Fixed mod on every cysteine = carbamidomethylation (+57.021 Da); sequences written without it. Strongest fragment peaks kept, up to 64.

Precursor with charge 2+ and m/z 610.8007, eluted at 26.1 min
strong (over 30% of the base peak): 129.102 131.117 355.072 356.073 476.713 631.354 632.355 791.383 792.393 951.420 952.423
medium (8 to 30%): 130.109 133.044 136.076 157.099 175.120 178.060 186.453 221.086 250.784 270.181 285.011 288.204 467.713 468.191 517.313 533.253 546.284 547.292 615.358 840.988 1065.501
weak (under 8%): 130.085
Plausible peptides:
- GVICCNGATLR (confidence 0.99)
Precursor mass error: +5.5 ppm
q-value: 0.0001
Observed mass: 1219.587 Da
Residues whose order the peaks leave open: G1-V2, G7-T9
Assigned peaks: 129.102 (a2), 133.044 (Imm-C(cam)), 157.099 (b2), 175.120 (y1), 270.181 (b3), 288.204 (y2), 517.313 (y5), 631.354 (y6), 791.383 (y7), 951.420 (y8)

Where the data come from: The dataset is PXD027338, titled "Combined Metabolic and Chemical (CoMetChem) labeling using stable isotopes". The sample is from Mus musculus. Experimental condition: strain: RAW 264.7; material: histones from macrophage cell nuclei; extract: acid extraction, chemical acetylation with 13C4,D6-acetic anhydride, tryptic digest; method: nano-LC-MS/MS, Orbitrap, DDA with inclusion list. Proteins were subjected to digestion with trypsin. Ion dissociation was performed by HCD.